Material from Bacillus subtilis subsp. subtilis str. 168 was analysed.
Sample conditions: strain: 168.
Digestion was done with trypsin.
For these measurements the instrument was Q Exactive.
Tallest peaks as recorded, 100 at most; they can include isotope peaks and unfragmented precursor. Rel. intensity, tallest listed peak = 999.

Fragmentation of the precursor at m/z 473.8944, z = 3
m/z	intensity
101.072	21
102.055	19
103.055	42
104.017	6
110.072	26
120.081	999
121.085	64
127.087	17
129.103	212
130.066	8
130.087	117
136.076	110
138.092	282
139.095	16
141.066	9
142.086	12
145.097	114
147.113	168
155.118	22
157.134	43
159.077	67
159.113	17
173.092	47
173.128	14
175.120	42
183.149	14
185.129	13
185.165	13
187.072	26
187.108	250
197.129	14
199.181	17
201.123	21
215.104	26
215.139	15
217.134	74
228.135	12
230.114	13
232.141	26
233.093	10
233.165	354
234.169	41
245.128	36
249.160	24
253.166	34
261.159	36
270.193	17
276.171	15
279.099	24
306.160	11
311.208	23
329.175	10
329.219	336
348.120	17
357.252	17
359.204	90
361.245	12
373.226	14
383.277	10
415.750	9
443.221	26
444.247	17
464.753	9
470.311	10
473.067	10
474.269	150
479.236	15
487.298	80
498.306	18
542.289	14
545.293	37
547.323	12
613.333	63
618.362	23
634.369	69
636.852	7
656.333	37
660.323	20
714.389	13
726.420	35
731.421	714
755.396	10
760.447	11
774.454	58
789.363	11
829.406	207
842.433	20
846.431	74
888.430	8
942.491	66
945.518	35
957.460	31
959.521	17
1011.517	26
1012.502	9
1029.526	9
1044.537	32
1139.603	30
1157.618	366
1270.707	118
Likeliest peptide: DAIYDSVNVHMR
Confidence in the match: high
Other candidates: none in contention
Mods: none; Formula: C60H94N18O20S; Calculated mass: 1418.6612 Da; Mass error: +0.1 ppm; Bonds covered: 9 of 11; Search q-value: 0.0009; Protein: Asparagine synthetase [glutamine-hydrolyzing] 1 (asnB, P54420); Protein positions: 243-254; Protein's organism: Bacillus subtilis; Observed mass: 1418.661 Da; Order taken from the database: D1-A2, I3-Y4
Peaks accounted for: 110.072 is immonium H; 136.076 is immonium Y; 159.077 is a2; 175.120 is y1; 187.072 is b2; 306.160 is y2; 443.221 is y3; 479.236 is y8 2+; 542.289 is y4; 656.333 is y5; 755.396 is y6; 842.433 is y7; 957.460 is y8